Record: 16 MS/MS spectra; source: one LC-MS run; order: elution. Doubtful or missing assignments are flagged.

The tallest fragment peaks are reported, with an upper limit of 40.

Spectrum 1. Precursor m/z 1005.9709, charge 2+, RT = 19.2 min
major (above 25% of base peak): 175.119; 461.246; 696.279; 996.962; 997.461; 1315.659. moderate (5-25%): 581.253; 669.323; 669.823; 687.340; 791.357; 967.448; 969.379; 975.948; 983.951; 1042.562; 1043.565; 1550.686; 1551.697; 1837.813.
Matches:
1. KATEEDGSEQKVPEATNR, carrying a sodium ion in place of a proton (+21.982 Da) at an undetermined site (40%)
Peak assignments: 997.461: precursor-NH3++, 696.279: b6, 996.962: precursor-H2O++, 1315.659: y12, 461.246: y4, 175.119: y1, 687.340: y6, 1043.565: y9 M+1, 1551.697: b14 M+1, 1550.686: b14, 1042.562: y9, 581.253: b5, 969.379: b9

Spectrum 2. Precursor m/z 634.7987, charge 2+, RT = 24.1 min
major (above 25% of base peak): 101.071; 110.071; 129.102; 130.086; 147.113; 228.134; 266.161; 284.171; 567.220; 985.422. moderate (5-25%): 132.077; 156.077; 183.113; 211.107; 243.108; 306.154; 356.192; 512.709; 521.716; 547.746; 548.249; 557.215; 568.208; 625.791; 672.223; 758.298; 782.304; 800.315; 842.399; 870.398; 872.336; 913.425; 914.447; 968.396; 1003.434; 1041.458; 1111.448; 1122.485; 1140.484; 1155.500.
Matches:
1. LNQISYEDHK, carrying a sodium ion in place of a proton (+21.982 Da) at an undetermined site (90%)
Peak assignments: 110.071: immonium H, 985.422: b8, 129.102: y1-H2O, 284.171: y2, 130.086: y1-NH3, 147.113: y1, 266.161: y2-H2O, 101.071: immonium Q, 228.134: b2, 800.315: y6, 356.192: b3, 782.304: y6-H2O, 211.107: b2-NH3, 1041.458: y8, 625.791: precursor-H2O++, 243.108: NQ internal, 870.398: b7, 1122.485: b9, 1155.500: y9, 842.399: a7, 968.396: b8-NH3

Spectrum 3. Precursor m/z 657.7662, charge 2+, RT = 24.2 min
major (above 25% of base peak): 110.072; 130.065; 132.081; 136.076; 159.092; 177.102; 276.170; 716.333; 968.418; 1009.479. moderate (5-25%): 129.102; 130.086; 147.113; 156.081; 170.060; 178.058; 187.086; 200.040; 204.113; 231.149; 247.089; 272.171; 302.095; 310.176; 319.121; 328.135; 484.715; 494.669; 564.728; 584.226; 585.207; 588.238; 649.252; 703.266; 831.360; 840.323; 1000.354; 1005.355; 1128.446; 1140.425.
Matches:
1. WC(+57.02)HDNGVNYK with a sodium ion in place of a proton (+21.982 Da); the site is not settled (90%)
Protein match: Fibronectin (Fn1, P11276)
Peak assignments: 159.092: immonium W, 136.076: immonium Y, 968.418: y8, 110.072: immonium H, 129.102: y1-H2O, 147.113: y1, 130.086: y1-NH3, 831.360: y7, 1128.446: y9, 310.176: y2, 564.728: y9++, 1005.355: b8, 649.252: precursor-NH3++, 484.715: y8++, 319.121: a2, 494.669: b8-NH3++

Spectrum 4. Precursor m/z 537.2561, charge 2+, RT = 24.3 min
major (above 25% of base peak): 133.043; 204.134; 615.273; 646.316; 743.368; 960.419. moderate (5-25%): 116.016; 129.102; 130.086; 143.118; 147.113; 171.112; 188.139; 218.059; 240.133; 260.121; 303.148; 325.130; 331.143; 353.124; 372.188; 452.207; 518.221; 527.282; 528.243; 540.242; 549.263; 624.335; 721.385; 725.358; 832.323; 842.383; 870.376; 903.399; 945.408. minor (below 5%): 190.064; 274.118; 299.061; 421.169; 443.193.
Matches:
1. LGC(+57.02)PPPPEGK, carrying a sodium ion in place of a proton (+21.982 Da) at an undetermined site (90%)
Protein match: Histidine-rich glycoprotein (Hrg, Q9ESB3)
Peak assignments: 133.043: immonium C(cam), 743.368: y7, 646.316: y6, 960.419: y9, 204.134: y2, 129.102: y1-H2O, 842.383: a8, 331.143: b3, 549.263: y5, 870.376: b8, 372.188: y7++, 452.207: y4, 171.112: b2, 147.113: y1, 218.059: GC(+57.02) internal, 303.148: a3, 903.399: y8, 130.086: y1-NH3, 143.118: a2, 540.242: PPPPE(+21.98) internal, 725.358: y7-H2O, 190.064: GC(+57.02)-CO internal, 443.193: y8-H2O++

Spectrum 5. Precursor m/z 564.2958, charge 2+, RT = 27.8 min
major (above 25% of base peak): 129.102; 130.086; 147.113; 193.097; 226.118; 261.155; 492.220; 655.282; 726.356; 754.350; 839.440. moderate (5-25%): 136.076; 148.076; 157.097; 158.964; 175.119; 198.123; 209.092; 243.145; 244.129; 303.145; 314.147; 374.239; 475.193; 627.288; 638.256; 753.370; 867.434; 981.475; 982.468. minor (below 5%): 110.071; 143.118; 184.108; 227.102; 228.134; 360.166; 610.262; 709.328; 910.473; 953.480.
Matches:
1. (+57.02)-YRDYVINK (75%)
Peak assignments: 129.102: y1-H2O, 754.350: b5, 726.356: a5, 655.282: b4, 147.113: y1, 839.440: a6, 261.155: y2, 130.086: y1-NH3, 492.220: b3, 193.097: a1, 244.129: y2-NH3, 867.434: b6, 475.193: b3-NH3, 627.288: a4, 136.076: immonium Y, 981.475: b7, 638.256: b4-NH3, 374.239: y3, 243.145: y2-H2O, 953.480: a7, 228.134: IN internal, 360.166: b2-NH3

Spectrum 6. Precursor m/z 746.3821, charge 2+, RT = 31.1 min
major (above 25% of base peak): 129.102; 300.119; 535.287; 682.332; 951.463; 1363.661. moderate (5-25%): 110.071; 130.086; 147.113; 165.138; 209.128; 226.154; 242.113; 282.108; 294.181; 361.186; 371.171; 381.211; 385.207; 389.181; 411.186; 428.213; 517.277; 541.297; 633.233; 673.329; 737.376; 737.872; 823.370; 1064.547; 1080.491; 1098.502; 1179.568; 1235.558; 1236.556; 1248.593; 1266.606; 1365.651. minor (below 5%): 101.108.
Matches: no peptide assigned

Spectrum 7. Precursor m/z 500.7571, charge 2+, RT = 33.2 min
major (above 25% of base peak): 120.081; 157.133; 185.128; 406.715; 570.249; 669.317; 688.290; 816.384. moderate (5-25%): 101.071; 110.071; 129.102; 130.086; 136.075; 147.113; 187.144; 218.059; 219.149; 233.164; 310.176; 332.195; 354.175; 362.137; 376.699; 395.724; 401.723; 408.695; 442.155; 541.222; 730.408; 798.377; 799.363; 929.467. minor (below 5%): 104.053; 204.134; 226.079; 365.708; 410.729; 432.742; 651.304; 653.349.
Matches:
1. ALFVSEQGK with a sodium ion in place of a proton (+21.982 Da); the site is not settled (90%)
Peak assignments: 157.133: a2, 120.081: immonium F, 816.384: y7, 669.317: b6, 570.249: y5, 185.128: b2, 129.102: y1-H2O, 147.113: y1, 130.086: y1-NH3, 101.071: immonium Q, 332.195: b3, 408.695: y7++, 798.377: y7-H2O, 929.467: y8, 799.363: y7-NH3, 651.304: b6-H2O, 204.134: y2

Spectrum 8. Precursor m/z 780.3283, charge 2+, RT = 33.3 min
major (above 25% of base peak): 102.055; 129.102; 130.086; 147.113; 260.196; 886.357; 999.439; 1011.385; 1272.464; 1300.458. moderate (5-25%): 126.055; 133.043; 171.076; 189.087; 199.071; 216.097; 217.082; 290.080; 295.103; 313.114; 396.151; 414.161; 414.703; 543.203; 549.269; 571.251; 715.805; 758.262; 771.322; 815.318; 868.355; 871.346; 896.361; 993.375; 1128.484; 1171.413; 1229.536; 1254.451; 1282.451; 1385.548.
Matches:
1. ESNTELAEDC(+57.02)EIK + a sodium ion in place of a proton (+21.982 Da) (site open) (90%)
Protein match: Kininogen-1 (Kng1, O08677)
Peak assignments: 147.113: y1, 130.086: y1-NH3, 129.102: y1-H2O, 1300.458: b11, 260.196: y2, 1272.464: a11, 102.055: a1, 1011.385: b9, 886.357: y7, 999.439: y8, 199.071: b2-H2O, 771.322: precursor-H2O++, 549.269: y4, 414.161: b4-H2O, 1128.484: y9, 133.043: immonium C(cam), 1171.413: b10, 1282.451: b11-H2O, 189.087: a2, 290.080: C(+57.02)E internal, 313.114: b3-H2O, 217.082: b2, 993.375: b9-H2O, 715.805: y12++, 896.361: b8, 1229.536: y10, 815.318: y6, 543.203: b5-H2O, 216.097: NT internal

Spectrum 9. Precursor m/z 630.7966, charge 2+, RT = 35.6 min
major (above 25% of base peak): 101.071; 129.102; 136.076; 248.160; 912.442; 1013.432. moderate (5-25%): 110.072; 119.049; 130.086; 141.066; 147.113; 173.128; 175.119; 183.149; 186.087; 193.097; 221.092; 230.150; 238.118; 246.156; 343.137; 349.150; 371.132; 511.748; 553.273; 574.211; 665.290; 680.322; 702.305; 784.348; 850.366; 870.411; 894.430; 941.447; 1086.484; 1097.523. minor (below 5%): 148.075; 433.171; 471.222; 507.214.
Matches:
1. YGQPLPGYDTK and a sodium ion in place of a proton (+21.982 Da), position not fixed by the fragments (90%)
Protein match: Insulin-like growth factor-binding protein 3 (Igfbp3, P47878)
Peak assignments: 136.076: immonium Y, 912.442: y8, 101.071: immonium Q, 1013.432: b9, 248.160: y2, 129.102: y1-H2O, 147.113: y1, 702.305: y6, 130.086: y1-NH3, 221.092: b2, 1097.523: y10, 665.290: PLPGYD(+21.98) internal, 230.150: y2-H2O, 349.150: b3, 193.097: a2, 894.430: y8-H2O, 186.087: GQ internal, 511.748: y9-H2O++

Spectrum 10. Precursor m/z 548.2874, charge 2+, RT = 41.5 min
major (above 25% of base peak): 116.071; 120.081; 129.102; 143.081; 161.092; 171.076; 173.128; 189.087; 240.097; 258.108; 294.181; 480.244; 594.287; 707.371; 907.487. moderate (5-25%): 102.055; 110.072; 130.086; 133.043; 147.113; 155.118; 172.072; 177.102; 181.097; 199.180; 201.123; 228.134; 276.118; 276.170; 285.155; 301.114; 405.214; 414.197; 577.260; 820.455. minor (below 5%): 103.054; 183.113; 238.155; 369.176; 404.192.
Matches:
1. STSLLNGEFK (99%)
Modifications: none | Calculated mass: 1094.5608 Da | Protein match: Inter-alpha-trypsin inhibitor heavy chain H1 (Itih1, Q61702)
Peak assignments: 120.081: immonium F, 161.092: a2, 294.181: y2, 171.076: b2-H2O, 258.108: b3-H2O, 173.128: SL-CO internal, 707.371: y6, 594.287: y5, 189.087: b2, 129.102: y1-H2O, 907.487: y8, 480.244: y4, 147.113: y1, 301.114: NGE internal, 201.123: SL internal, 172.072: NG internal, 130.086: y1-NH3, 820.455: y7, 577.260: y5-NH3, 228.134: LN internal, 102.055: immonium E, 414.197: LNGE internal, 276.170: y2-H2O, 405.214: y3-H2O, 276.118: b3, 285.155: LNG internal, 183.113: SL-H2O internal

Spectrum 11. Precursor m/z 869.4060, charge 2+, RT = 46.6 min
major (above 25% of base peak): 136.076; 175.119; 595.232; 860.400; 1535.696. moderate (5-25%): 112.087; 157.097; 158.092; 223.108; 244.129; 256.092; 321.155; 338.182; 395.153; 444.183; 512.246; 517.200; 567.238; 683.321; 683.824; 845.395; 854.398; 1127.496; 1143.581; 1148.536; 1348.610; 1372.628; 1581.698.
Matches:
1. VGSEAEGYALQVSSYR and a sodium ion in place of a proton (+21.982 Da), position not fixed by the fragments (90%)
Protein match: Fibrinogen alpha chain (Fga, E9PV24)
Peak assignments: 175.119: y1, 860.400: precursor-H2O++, 136.076: immonium Y, 595.232: b6, 1143.581: y10, 395.153: b4, 158.092: y1-NH3, 157.097: b2, 112.087: immonium R-NH3, 338.182: y2, 567.238: a6, 244.129: b3, 1127.496: b11, 512.246: y4, 321.155: y2-NH3

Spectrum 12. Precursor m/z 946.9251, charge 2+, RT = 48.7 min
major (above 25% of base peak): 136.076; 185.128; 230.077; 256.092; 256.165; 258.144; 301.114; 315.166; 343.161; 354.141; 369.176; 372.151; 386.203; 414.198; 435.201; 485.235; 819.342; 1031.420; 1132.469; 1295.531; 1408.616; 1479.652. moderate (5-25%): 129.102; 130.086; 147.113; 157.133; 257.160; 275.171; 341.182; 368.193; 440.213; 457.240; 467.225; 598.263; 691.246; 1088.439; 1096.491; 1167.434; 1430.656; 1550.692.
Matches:
1. GGDLAAIYTPDAQYC(+57.02)QK plus a sodium ion in place of a proton (+21.982 Da), site not determined (90%)
Protein match: Plasma kallikrein (Klkb1, P26262)
Peak assignments: 1295.531: y10, 230.077: b3, 485.235: b6, 1031.420: y8, 414.198: b5, 1408.616: y11, 315.166: a4, 258.144: y2-NH3, 136.076: immonium Y, 1479.652: y12, 386.203: a5, 1132.469: y9, 185.128: LA internal, 343.161: b4, 435.201: y3, 256.165: LAA internal, 1096.491: b11, 129.102: y1-H2O, 457.240: a6, 1550.692: y13, 257.160: y2-H2O, 147.113: y1, 157.133: LA-CO internal, 598.263: y4, 467.225: b6-H2O, 130.086: y1-NH3, 275.171: y2

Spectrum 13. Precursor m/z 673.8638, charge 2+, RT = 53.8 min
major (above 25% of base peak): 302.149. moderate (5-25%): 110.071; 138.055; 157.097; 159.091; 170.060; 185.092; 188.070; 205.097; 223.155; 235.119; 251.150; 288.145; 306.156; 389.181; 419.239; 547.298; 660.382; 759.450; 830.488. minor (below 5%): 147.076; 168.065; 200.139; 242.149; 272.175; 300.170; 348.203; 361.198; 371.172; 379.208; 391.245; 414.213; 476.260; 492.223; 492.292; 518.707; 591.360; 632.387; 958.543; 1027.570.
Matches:
1. APHIQLVAQSPW (99%)
Modifications: none | Calculated mass: 1345.7143 Da
Peak assignments: 302.149: y2, 205.097: y1, 110.071: immonium H, 159.091: immonium W, 157.097: SP-CO internal, 306.156: b3, 759.450: b7, 660.382: b6, 185.092: SP internal, 235.119: PH internal, 389.181: y3, 251.150: HI internal, 547.298: b5, 288.145: b3-H2O, 223.155: HI-CO internal, 830.488: b8, 419.239: b4, 492.292: HIQL internal, 632.387: a6, 379.208: HIQ internal, 242.149: IQ internal, 476.260: PHIQ internal, 1027.570: b10-H2O, 391.245: a4, 958.543: b9, 371.172: y3-H2O, 348.203: PHI internal

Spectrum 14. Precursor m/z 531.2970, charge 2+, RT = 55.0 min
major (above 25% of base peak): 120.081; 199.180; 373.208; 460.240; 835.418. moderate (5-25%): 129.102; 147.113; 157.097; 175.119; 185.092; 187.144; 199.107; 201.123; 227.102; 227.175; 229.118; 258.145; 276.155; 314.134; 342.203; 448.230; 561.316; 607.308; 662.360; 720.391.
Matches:
1. LIDLFSPEK (99%)
Modifications: none | Calculated mass: 1060.5805 Da | Protein match: Antithrombin-III (Serpinc1, P32261)
Peak assignments: 199.180: a2, 373.208: y3, 835.418: y7, 460.240: y4, 120.081: immonium F, 201.123: ID-CO internal, 227.102: PE internal, 342.203: b3, 227.175: b2, 147.113: y1, 229.118: ID internal, 129.102: y1-H2O, 607.308: y5, 314.134: SPE internal, 258.145: y2-H2O, 720.391: y6, 157.097: SP-CO internal, 199.107: PE-CO internal, 185.092: SP internal, 276.155: y2

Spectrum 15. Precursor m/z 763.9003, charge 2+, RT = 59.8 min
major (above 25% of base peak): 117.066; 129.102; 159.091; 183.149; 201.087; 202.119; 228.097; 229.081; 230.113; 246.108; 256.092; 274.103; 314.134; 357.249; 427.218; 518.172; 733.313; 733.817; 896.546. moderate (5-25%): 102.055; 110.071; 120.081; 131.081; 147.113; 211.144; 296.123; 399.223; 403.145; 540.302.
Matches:
1. (+57.02)-SEEDIPSELIPLK (70%)
Peak assignments: 357.249: y3, 427.218: IPSE internal, 274.103: b2, 518.172: b4, 117.066: a1, 246.108: a2, 314.134: PSE internal, 256.092: b2-H2O, 183.149: IP-CO internal, 896.546: y8, 129.102: y1-H2O, 147.113: y1, 211.144: IP internal, 403.145: b3, 540.302: PSELI internal, 296.123: PSE-H2O internal, 102.055: immonium E

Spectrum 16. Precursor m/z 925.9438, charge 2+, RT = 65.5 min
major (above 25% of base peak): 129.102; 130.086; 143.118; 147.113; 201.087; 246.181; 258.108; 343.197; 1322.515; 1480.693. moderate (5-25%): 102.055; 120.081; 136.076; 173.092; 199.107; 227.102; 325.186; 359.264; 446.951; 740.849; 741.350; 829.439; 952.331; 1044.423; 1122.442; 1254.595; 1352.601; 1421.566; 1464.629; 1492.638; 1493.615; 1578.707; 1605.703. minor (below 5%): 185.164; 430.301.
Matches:
1. AEGIPEFYDYDVALVK and a sodium ion in place of a proton (+21.982 Da), position not fixed by the fragments (90%)
Peak assignments: 258.108: b3, 201.087: b2, 1480.693: y12, 147.113: y1, 246.181: y2, 1322.515: b11, 130.086: y1-NH3, 129.102: y1-H2O, 173.092: a2, 227.102: PE internal, 199.107: PE-CO internal, 741.350: y12++ M+1, 740.849: y12++, 829.439: y7, 136.076: immonium Y, 102.055: immonium E, 1254.595: y10, 359.264: y3, 120.081: immonium F, 1605.703: b14, 430.301: y4

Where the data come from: Taxon: Mus musculus. The study used heparin affinity proteomics to identify heparin-binding proteins in pancreas and plasma of normal mice and mice with caerulein-induced acute pancreatitis. This dataset covers the heparin-bound fraction of plasma from normal mice and mice with acute pancreatitis. Experimental condition: strain: CD1; material: plasma; extract: heparin-bound fraction; health: normal pancreas. Protease for the digest: trypsin. The spectra were recorded on Q Exactive.